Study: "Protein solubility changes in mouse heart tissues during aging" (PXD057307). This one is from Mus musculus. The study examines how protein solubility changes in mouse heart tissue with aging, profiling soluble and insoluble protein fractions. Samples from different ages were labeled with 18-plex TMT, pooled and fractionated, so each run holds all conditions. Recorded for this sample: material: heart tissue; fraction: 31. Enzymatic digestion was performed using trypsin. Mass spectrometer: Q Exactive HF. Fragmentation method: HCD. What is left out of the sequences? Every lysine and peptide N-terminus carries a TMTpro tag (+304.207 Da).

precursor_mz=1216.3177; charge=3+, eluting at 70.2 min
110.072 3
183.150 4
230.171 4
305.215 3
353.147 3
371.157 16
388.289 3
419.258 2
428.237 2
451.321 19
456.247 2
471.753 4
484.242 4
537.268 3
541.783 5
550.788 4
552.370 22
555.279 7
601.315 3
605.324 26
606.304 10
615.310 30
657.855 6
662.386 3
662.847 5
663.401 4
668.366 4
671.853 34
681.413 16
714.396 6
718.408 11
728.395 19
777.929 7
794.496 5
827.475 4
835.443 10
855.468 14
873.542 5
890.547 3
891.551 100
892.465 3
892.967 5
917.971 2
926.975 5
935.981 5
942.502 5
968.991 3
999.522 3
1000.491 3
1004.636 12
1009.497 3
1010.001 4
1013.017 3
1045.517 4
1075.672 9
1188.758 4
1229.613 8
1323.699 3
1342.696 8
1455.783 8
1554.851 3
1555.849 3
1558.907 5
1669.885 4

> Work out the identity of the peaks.
451.32: y1, 552.37: y2, 681.41: y3, 794.50: y4, 891.55: y5, 1004.64: y6, 1075.67: y7, 1188.76: y8, 1558.91: y12, 419.26: b1, 605.32: b3, 718.41: b4, 855.47: b5, 428.24: b5++, 942.50: b6, 471.75: b6++, 999.52: b7, 550.79: b8++, 1229.61: b9, 615.31: b9++, 1342.70: b10, 671.85: b10++, 1455.78: b11, 728.40: b11++, 1554.85: b12, 777.93: b12++, 1669.89: b13, 835.44: b13++, 892.47: b14++, 935.98: b15++, 1009.50: b16++, 663.40: y3-H2O, 873.54: y5-H2O, 541.78: b8-H2O++, 606.30: b9-H2O++, 662.85: b10-H2O++, 926.98: b15-H2O++, 1000.49: b16-H2O++, 827.48: a5, 371.16: int(PASD), 484.24: int(PASDL), 555.28: int(PASDLA), 110.07: immonium H, 305.22: whole tag, 892.97: b14++ isotope, 1010.00: b16++ isotope, 1555.85: b12 isotope

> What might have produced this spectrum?
NADLHSGTELIVDNSM(ox)APASDLALPLETK [secure]

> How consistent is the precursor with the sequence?
The mass error is +7.0 ppm, as the calculated m/z is 1216.3092.

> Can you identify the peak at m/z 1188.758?
At m/z 1188.758: y8, corresponding to the last 8 residues (LALPLETK), charge 1+.

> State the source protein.
Microtubule-associated protein 4 (Map4, P27546), residues 529 to 557.